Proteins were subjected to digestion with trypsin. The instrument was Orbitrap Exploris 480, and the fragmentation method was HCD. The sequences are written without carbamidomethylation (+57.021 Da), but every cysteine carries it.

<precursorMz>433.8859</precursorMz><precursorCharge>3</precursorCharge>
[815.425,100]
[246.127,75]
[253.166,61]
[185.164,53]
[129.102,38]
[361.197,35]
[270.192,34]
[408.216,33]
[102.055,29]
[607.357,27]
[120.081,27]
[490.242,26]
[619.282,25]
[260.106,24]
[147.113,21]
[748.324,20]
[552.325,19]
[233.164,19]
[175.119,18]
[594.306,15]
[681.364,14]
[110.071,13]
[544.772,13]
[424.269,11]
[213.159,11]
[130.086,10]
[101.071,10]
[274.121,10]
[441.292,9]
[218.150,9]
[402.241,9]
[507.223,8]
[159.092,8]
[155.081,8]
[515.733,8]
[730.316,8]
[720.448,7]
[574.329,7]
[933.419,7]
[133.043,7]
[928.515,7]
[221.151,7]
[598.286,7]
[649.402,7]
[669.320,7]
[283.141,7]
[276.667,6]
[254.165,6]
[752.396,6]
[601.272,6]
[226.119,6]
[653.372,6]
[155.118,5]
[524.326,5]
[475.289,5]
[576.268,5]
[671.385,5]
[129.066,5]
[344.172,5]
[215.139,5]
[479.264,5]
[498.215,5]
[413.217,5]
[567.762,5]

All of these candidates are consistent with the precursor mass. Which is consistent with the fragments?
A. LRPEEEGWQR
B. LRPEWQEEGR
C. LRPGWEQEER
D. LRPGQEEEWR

D, namely LRPGQEEEWR. b and y ions matched in the spectrum: 4 for A, 4 for B, 5 for C and 12 for D.

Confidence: firm, 99%
Annotation: Q immonium = 101.07, E immonium = 102.06, W immonium = 159.09, y1 = 175.12, b2-NH3 = 253.17, b2 = 270.19, b5++ = 276.67, int. PGQ = 283.14, y2-NH3 = 344.17, y2 = 361.20, b4 = 424.27, y3 = 490.24, y8-NH3++ = 507.22, y8++ = 515.73, a5 = 524.33, b5 = 552.33, y4-H2O = 601.27, y4 = 619.28, a6 = 653.37, b6 = 681.36, y5-H2O = 730.32, y5 = 748.32, y7 = 933.42